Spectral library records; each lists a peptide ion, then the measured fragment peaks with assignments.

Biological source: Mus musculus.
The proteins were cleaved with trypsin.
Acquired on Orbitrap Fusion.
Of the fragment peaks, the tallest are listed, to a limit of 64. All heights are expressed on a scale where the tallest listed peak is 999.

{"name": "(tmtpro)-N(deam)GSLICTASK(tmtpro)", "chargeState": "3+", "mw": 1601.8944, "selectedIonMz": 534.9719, "mz_array": [145.097,149.155,149.159,149.163,149.168,149.172,149.177,149.187,149.191,149.195,149.200,149.204,149.209,149.213,149.230,149.235,159.059,159.077,171.077,173.092,180.102,181.544,183.113,183.150,187.054,217.101,230.171,232.178,233.180,269.680,305.215,321.210,330.189,353.390,356.251,388.289,395.735,420.242,451.321,477.264,520.343,522.357,537.350,538.353,546.286,564.296,591.380,609.391,622.422,623.402,631.376,649.385,659.370,674.420,676.378,677.380,696.083,708.292,710.437,761.448,790.464,813.448,864.170,893.473], "intensity_array": [57,32,26,47,59,32,85,164,62,50,58,37,40,22,22,21,51,36,22,34,46,108,26,40,32,28,58,26,33,21,83,42,27,21,21,78,35,219,293,41,33,24,47,456,124,444,22,116,22,22,26,208,73,21,41,999,23,30,40,38,137,84,24,47], "annotation": ["internal-TA-28","","","","","","","","","","","","","","","","","internal-AS","","internal-TA","","","","","","internal-IC","","","","y2^2","cleaved tag","","","","","","","b1","y1","b2","y2-18","","","y2","b3-18","b3","y3-18","y3","","","","a4","b4-18","","","b4","","","y4","","b5","y5","","b6"]}
Conf.: almost certain